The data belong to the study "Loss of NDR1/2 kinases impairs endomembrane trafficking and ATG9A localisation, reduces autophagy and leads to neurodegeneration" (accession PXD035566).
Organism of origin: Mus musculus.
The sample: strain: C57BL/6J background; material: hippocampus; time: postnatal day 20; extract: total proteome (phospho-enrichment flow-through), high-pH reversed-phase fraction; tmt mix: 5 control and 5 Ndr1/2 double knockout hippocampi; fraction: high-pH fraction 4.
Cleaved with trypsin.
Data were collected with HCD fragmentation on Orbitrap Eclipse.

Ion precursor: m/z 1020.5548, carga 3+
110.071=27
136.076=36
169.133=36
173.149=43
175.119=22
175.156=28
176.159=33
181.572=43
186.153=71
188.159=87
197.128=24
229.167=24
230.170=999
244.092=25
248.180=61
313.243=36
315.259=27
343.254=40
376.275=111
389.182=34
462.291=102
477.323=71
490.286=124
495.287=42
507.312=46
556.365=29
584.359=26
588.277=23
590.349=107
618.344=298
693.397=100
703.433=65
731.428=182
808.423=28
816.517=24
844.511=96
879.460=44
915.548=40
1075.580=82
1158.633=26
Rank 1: (+229.16)-PYQLIAQDNEPEK(+229.16)PVADSETK(+229.16) 99%
Modifications: a TMT 6/10/11-plex tag on the N-terminus, a TMT 6/10/11-plex tag on K13 and a TMT 6/10/11-plex tag on K21 | Precursor error: -0.2 ppm | Bond coverage: 12 of 20 | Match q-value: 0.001 | Protein's organism: Mus musculus | Observed mass: 3058.643 Da | Order not fixed by the main ion series: P1-Y2, Q7-D8, N9-K13, P14-V15, S18-E19
Fragment annotation:
- 136.076: immonium Y
- 169.133: PV-CO internal
- 197.128: PV internal
- 230.170: cleaved tag
- 244.092: QD internal
- 376.275: y1
- 462.291: a2
- 477.323: y2
- 490.286: b2
- 584.359: PEK(+229.16) internal
- 590.349: a3
- 618.344: b3
- 693.397: y4
- 703.433: a4
- 731.428: b4
- 808.423: y5
- 816.517: a5
- 844.511: b5
- 879.460: y6
- 915.548: b6
- 1075.580: y8
- 1158.633: b8